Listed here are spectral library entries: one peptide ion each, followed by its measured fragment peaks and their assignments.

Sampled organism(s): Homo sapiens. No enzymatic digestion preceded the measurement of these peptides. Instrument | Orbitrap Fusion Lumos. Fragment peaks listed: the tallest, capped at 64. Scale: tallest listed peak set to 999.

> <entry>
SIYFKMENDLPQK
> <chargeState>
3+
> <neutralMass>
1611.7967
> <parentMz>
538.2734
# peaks
> m=120.081;h=40 (Imm-F)
> m=128.107;h=19
> m=129.102;h=156 (y1-H2O)
> m=132.102;h=13
> m=136.076;h=92 (Imm-Y)
> m=147.113;h=24 (y1)
> m=173.128;h=589 (a2)
> m=189.087;h=14
> m=201.123;h=92 (b2)
> m=217.082;h=20
> m=217.133;h=18
> m=226.118;h=37 (int(PQ))
> m=243.133;h=16
> m=258.144;h=13 (y2-NH3)
> m=275.171;h=13 (y2)
> m=276.170;h=34 (int(FK))
> m=283.143;h=84 (int(YF-CO))
> m=299.061;h=23
> m=311.138;h=28 (int(YF))
> m=372.223;h=197 (y3)
> m=417.034;h=14
> m=464.775;h=17
> m=485.307;h=94 (y4)
> m=505.105;h=17
> m=570.275;h=45 (int(YFKM))
> m=600.333;h=14 (y5)
> m=601.107;h=20
> m=616.378;h=15
> m=618.254;h=22
> m=644.413;h=21
> m=697.839;h=12 (y11-H2O++)
> m=699.318;h=18
> m=714.375;h=46 (y6)
> m=731.339;h=35
> m=745.416;h=19
> m=760.407;h=17
> m=765.323;h=13
> m=796.449;h=28
> m=830.486;h=77
> m=831.504;h=26
> m=843.420;h=111 (y7)
> m=858.501;h=18
> m=878.407;h=16
> m=887.375;h=18
> m=915.407;h=15
> m=927.437;h=27
> m=927.534;h=218
> m=928.385;h=76
> m=943.513;h=26
> m=957.435;h=15 (y8-NH3)
> m=961.522;h=27
> m=974.460;h=283 (y8)
> m=1024.445;h=21
> m=1041.470;h=117
> m=1056.604;h=24
> m=1074.496;h=133
> m=1074.611;h=373
> m=1085.522;h=52 (y9-NH3)
> m=1102.554;h=432 (y9)
> m=1128.500;h=13 (b9)
> m=1249.621;h=260 (y10)
> m=1266.577;h=19
> m=1395.663;h=57 (y11-NH3)
> m=1412.685;h=999 (y11)
END
Probability correct: 99%

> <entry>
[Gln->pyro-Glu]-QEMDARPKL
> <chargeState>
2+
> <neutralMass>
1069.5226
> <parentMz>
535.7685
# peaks
> m=104.053;h=15 (Imm-M)
> m=129.102;h=21
> m=132.102;h=21 (y1)
> m=188.070;h=13
> m=189.087;h=43
> m=217.081;h=26
> m=226.155;h=31
> m=233.149;h=19
> m=241.081;h=14 (b2)
> m=247.074;h=19
> m=267.133;h=15
> m=281.050;h=15
> m=299.061;h=63
> m=357.249;h=31 (y3)
> m=372.121;h=25 (b3)
> m=382.255;h=14 (int(RPK))
> m=415.036;h=28
> m=441.144;h=10
> m=453.292;h=26 (int(ARPK))
> m=479.271;h=54
> m=487.148;h=33 (b4)
> m=503.107;h=20
> m=513.350;h=33 (y4)
> m=519.265;h=22
> m=526.762;h=30 (prec-H2O++)
> m=527.254;h=22 (prec-NH3++)
> m=568.319;h=33
> m=584.387;h=141 (y5)
> m=678.322;h=12
> m=699.358;h=25
> m=699.414;h=118 (y6)
> m=714.286;h=104 (b6)
> m=732.424;h=21
> m=738.324;h=11
> m=805.385;h=30
> m=830.454;h=111 (y7)
> m=839.433;h=14
> m=853.356;h=37
> m=860.482;h=20
> m=865.342;h=12
> m=906.433;h=10
> m=939.433;h=40 (b8)
> m=940.418;h=12
> m=940.484;h=16
> m=957.442;h=140
> m=1024.521;h=13
> m=1034.501;h=12
> m=1070.527;h=999 (prec)
END
Probability correct: 99%